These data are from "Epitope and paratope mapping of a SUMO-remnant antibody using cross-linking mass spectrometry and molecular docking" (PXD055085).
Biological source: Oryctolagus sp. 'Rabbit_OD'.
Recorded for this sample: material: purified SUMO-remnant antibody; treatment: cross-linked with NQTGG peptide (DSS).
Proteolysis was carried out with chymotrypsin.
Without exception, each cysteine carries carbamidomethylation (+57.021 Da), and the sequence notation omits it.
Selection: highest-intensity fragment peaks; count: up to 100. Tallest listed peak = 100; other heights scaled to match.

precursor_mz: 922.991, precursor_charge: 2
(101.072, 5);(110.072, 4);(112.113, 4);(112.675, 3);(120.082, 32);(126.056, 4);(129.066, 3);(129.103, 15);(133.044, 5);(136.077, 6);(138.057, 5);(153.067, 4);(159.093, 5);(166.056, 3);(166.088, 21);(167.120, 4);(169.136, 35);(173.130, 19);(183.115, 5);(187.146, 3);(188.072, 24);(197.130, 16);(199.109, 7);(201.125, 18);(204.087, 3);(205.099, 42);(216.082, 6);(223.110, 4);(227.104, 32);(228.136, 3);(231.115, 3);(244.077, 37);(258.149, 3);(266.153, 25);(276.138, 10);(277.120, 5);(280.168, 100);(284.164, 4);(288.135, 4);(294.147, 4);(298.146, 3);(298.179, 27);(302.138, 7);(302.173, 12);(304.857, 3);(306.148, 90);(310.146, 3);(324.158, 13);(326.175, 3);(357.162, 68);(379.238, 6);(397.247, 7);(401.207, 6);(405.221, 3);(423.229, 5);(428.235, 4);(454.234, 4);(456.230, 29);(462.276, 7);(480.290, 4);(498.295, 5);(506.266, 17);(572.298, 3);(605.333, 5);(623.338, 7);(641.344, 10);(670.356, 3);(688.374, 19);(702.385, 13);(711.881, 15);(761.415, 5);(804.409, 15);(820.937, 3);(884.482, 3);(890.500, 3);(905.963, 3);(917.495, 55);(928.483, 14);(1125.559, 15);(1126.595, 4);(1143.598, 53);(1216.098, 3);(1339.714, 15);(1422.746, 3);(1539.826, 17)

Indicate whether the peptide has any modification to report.
Yes, the following: an acetaldehyde adduct on the N-terminus.

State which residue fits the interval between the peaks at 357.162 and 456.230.
They sit 99.068 apart, and that matches valine (V) (residue mass 99.068).

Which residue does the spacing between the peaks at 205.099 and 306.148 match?
Between the peaks lies a gap of 101.049, matching threonine (T), for which the residue mass is 101.048.

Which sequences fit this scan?
[+26.0157]-GCLVKGYLPEPVTVTW
Chance of being right: 0.90

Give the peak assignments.
133.044 -> imm. C(cam) | 136.077 -> imm. Y | 159.093 -> imm. W | 169.136 -> internal-PV-CO | 173.130 -> internal-VT-CO | 183.115 -> internal-VT-H2O | 197.130 -> internal-PV | 199.109 -> internal-PE-CO | 201.125 -> internal-VT | 205.099 -> y1 | 216.082 -> a2 | 227.104 -> internal-PE | 244.077 -> b2 | 280.168 -> internal-PVT-H2O | 284.164 -> internal-TVT-H2O | 288.135 -> y2-H2O | 298.179 -> internal-PVT | 302.173 -> internal-TVT | 306.148 -> y2 | 324.158 -> internal-PEP | 326.175 -> internal-EPV | 357.162 -> b3 | 397.247 -> internal-PVTV | 405.221 -> y3 | 428.235 -> a4 | 456.230 -> b4 | 462.276 -> internal-KGYL | 498.295 -> internal-PVTVT | 506.266 -> y4 | 572.298 -> b10^2+ | 605.333 -> y5 | 623.338 -> b6-H2O | 641.344 -> b6 | 670.356 -> b12^2+ | 702.385 -> y6 | 711.881 -> b13-H2O^2+ | 761.415 -> b14-H2O^2+ | 804.409 -> b7 | 820.937 -> b15^2+ | 917.495 -> b8 | 928.483 -> y8 | 1125.559 -> b10-H2O | 1143.598 -> b10 | 1339.714 -> b12 | 1422.746 -> b13-H2O | 1539.826 -> b14

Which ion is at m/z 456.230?
The ion b4 accounts for m/z 456.230: the first 4 residues (GCLV), charge 1+.

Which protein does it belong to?
Ig gamma chain C region (P01870, Oryctolagus cuniculus), residues 26 to 41 (shared; other genes: 14).

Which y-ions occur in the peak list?
y1, y2, y3, y4, y5, y6 and y8.